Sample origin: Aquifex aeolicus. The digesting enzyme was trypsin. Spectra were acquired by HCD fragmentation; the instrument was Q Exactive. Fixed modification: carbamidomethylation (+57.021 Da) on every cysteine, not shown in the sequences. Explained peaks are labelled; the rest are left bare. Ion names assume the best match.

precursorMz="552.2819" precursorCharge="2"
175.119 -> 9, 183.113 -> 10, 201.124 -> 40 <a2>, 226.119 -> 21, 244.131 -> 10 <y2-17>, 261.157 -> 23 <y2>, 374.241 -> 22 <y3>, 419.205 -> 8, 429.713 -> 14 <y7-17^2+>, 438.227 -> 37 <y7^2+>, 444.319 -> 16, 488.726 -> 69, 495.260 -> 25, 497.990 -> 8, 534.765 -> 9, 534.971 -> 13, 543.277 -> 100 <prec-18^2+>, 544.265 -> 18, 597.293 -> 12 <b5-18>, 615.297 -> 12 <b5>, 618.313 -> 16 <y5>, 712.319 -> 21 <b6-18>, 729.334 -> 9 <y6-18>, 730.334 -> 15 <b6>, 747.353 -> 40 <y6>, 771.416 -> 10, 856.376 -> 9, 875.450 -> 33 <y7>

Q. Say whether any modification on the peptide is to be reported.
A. No, none.

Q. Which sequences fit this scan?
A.
* EVKEEDINK - 99%

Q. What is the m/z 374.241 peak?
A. Identity of m/z 374.241: y3 - the last 3 residues (INK), charge 1+.

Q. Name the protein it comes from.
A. Methyltransferase regulatory domain-containing protein (aq_1085, O67177), residues 438 to 446.

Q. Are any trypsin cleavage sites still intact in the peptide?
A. 1 in total, after K3.